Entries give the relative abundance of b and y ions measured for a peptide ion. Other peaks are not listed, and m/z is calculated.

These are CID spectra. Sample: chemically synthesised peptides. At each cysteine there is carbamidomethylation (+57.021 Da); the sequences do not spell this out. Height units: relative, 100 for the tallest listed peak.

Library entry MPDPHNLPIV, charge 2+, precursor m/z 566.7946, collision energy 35
Masse 229.1005 Int. 3 (b(2)), Masse 231.1703 Int. 2 (y(2)), Masse 328.2231 Int. 41 (y(3)), Masse 344.1275 Int. 9 (b(3))
Masse 395.2345 Int. 2 (y(7)++), Masse 403.1867 Int. 6 (b(7)++), Masse 441.3072 Int. 8 (y(4)), Masse 451.7131 Int. 43 (b(8)++)
Masse 501.2744 Int. 19 (y(9)++), Masse 508.2551 Int. 100 (b(9)++), Masse 555.3501 Int. 2 (y(5)), Masse 578.2391 Int. 4 (b(5))
Masse 692.2820 Int. 7 (b(6)), Masse 789.4617 Int. 14 (y(7)), Masse 805.3661 Int. 70 (b(7)), Masse 902.4189 Int. 2 (b(8))
Masse 904.4887 Int. 3 (y(8)), Masse 1001.5414 Int. 7 (y(9)), Masse 1015.5030 Int. 5 (b(9))

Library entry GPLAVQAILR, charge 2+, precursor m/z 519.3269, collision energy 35
Masse 155.0815 Int. 2 (b(2)), Masse 175.1190 Int. 3 (y(1)), Masse 268.1656 Int. 6 (b(3)), Masse 288.2030 Int. 9 (y(2))
Masse 339.2027 Int. 12 (b(4)), Masse 350.2292 Int. 1 (y(6)++), Masse 401.2871 Int. 28 (y(3)), Masse 438.2711 Int. 22 (b(5))
Masse 442.2898 Int. 5 (y(8)++), Masse 472.3242 Int. 17 (y(4)), Masse 490.8162 Int. 100 (y(9)++), Masse 566.3297 Int. 7 (b(6))
Masse 600.3828 Int. 35 (y(5)), Masse 637.3668 Int. 5 (b(7)), Masse 699.4512 Int. 32 (y(6)), Masse 750.4509 Int. 8 (b(8))
Masse 770.4883 Int. 26 (y(7)), Masse 863.5349 Int. 8 (b(9)), Masse 883.5724 Int. 6 (y(8))

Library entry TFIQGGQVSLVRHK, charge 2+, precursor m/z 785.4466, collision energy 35
Masse 249.1234 Int. 20 (b(2)), Masse 284.1717 Int. 8 (y(2)), Masse 362.2074 Int. 12 (b(3)), Masse 440.2728 Int. 48 (y(3))
Masse 490.2660 Int. 8 (b(4)), Masse 539.3412 Int. 28 (y(4)), Masse 540.8173 Int. 20 (y(10)++), Masse 547.2875 Int. 8 (b(5))
Masse 604.3090 Int. 24 (b(6)), Masse 643.8644 Int. 8 (b(12)++), Masse 652.4253 Int. 56 (y(5)), Masse 661.3886 Int. 96 (y(12)++)
Masse 712.3939 Int. 56 (b(13)++), Masse 732.3675 Int. 20 (b(7)), Masse 734.9228 Int. 12 (y(13)++), Masse 739.4573 Int. 88 (y(6))
Masse 831.4359 Int. 16 (b(8)), Masse 838.5258 Int. 40 (y(7)), Masse 918.4680 Int. 8 (b(9)), Masse 966.5844 Int. 12 (y(8))
Masse 1023.6058 Int. 32 (y(9)), Masse 1031.5520 Int. 8 (b(10)), Masse 1080.6272 Int. 100 (y(10)), Masse 1130.6205 Int. 12 (b(11))
Masse 1208.6858 Int. 36 (y(11)), Masse 1286.7216 Int. 44 (b(12)), Masse 1321.7699 Int. 8 (y(12)), Masse 1423.7805 Int. 12 (b(13))

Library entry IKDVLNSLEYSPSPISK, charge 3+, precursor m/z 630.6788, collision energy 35
Masse 222.6445 Int. 4 (y(4)++), Masse 228.6445 Int. 2 (b(4)++), Masse 234.1448 Int. 9 (y(2)), Masse 242.1863 Int. 4 (b(2))
Masse 314.6869 Int. 35 (y(6)++), Masse 342.2080 Int. 1 (b(6)++), Masse 357.2133 Int. 3 (b(3)), Masse 358.2029 Int. 21 (y(7)++)
Masse 385.7240 Int. 4 (b(7)++), Masse 439.7346 Int. 34 (y(8)++), Masse 442.2660 Int. 10 (b(8)++), Masse 444.2816 Int. 65 (y(4))
Masse 456.2816 Int. 14 (b(4)), Masse 504.2558 Int. 8 (y(9)++), Masse 506.7873 Int. 46 (b(9)++), Masse 531.3137 Int. 21 (y(5))
Masse 560.7979 Int. 11 (y(10)++), Masse 569.3657 Int. 16 (b(5)), Masse 588.3190 Int. 51 (b(10)++), Masse 604.3139 Int. 13 (y(11)++)
Masse 661.3353 Int. 10 (y(12)++), Masse 680.3614 Int. 5 (b(12)++), Masse 683.4086 Int. 12 (b(6)), Masse 715.3985 Int. 100 (y(7))
Masse 717.8774 Int. 8 (y(13)++), Masse 723.8774 Int. 13 (b(13)++), Masse 767.4116 Int. 2 (y(14)++), Masse 770.4407 Int. 16 (b(7))
Masse 772.4037 Int. 5 (b(14)++), Masse 824.9250 Int. 8 (y(15)++), Masse 828.9458 Int. 21 (b(15)++), Masse 872.4618 Int. 14 (b(16)++)
Masse 878.4618 Int. 82 (y(8)), Masse 883.5247 Int. 23 (b(8)), Masse 888.9725 Int. 5 (y(16)++), Masse 1007.5044 Int. 36 (y(9))
Masse 1012.5673 Int. 42 (b(9)), Masse 1175.6306 Int. 12 (b(10)), Masse 1262.6627 Int. 9 (b(11))